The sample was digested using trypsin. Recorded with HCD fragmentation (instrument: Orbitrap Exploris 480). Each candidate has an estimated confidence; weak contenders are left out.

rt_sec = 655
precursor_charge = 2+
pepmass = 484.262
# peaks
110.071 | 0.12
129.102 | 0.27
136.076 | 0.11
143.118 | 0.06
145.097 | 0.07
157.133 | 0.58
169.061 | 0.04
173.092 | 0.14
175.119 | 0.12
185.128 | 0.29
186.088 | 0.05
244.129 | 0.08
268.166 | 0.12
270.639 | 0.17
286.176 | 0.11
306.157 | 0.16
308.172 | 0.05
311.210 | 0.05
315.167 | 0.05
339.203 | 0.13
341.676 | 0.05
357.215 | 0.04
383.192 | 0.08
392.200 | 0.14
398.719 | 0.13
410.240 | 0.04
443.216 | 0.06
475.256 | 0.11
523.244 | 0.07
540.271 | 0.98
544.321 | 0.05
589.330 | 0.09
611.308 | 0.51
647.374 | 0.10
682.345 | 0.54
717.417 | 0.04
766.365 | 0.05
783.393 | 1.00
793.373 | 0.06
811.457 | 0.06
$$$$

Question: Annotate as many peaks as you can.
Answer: y1 = 175.119, y2 = 306.157, y3 = 443.216, y4 = 540.271, y4++ = 270.639, y5 = 611.308, y6 = 682.345, y6++ = 341.676, y7 = 783.393, y7++ = 392.200, b2 = 185.128, b3 = 286.176, b4 = 357.215, y4-NH3 = 523.244, y7-NH3 = 766.365, y7-H2O++ = 383.192, b3-H2O = 268.166, b4-H2O = 339.203, b5-H2O = 410.240, a2 = 157.133, p-H2O++ = 475.256, int(TA-CO) = 145.097, int(TA) = 173.092, int(TAA) = 244.129, imm. H = 110.071

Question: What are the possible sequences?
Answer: ALTAAPHMR
Match probability: 99%

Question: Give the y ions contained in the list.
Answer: y1, y2, y3, y4, y5, y6 and y7.

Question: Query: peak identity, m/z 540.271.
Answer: You are looking at y4 at m/z 540.271, which corresponds to the last 4 residues (PHMR), charge 1+.

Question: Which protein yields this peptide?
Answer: Sulfatase (Amuc_0953, B2UQQ0), residues 627 to 635.